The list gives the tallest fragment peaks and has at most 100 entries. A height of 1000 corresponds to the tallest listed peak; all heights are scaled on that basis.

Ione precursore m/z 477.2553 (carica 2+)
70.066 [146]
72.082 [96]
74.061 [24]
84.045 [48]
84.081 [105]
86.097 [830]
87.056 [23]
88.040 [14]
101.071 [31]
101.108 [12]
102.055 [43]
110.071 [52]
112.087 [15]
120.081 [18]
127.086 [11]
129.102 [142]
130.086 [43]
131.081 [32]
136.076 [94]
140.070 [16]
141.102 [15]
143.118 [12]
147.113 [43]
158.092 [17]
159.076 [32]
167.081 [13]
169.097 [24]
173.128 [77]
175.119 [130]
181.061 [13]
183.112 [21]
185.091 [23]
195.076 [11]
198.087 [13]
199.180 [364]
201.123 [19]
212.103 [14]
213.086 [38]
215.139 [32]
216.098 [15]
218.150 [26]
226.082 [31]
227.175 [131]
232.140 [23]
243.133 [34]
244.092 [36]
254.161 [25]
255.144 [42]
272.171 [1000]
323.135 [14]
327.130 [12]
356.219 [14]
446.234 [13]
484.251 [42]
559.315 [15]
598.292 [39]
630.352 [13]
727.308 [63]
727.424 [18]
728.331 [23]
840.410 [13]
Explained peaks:
175.119	y1
272.171	y2
484.251	y4
598.292	y5
840.410	y7
227.175	b2
356.219	b3
158.092	y1-NH3
254.161	y2-H2O
255.144	y2-NH3
199.180	a2
185.091	int. PD-CO
212.103	int. NP
213.086	int. PD
215.139	int. LE-CO
216.098	int. EN-CO
226.082	int. EN-H2O
243.133	int. LE
244.092	int. EN
327.130	int. NPD
70.066	imm P
84.045	imm E-H2O
86.097	imm L/I
87.056	imm N
88.040	imm D
102.055	imm E
112.087	imm R-NH3
Proposed peptide: LLENPDPR - 99%
Formula: C41H68N12O14; Calculated monoisotopic mass: 952.4978 Da; Mass error: -1.8 ppm; Intensity explained: 73%; Backbone bonds with an ion: 6 of 7; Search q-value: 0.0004; Protein: mitochondrial processing peptidase (LOC100777553, I1N1W7); Location: 63-70; Neutral mass: 952.496 Da; Order taken from the database: P5-D6

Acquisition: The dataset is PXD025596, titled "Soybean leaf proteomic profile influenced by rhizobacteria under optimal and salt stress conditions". Sample species: Glycine max. Conditions of this sample: material: leaf; setting: growth chamber, vermiculite; time: 28 days after planting. Protease used: trypsin. Which instrument? Q Exactive HF.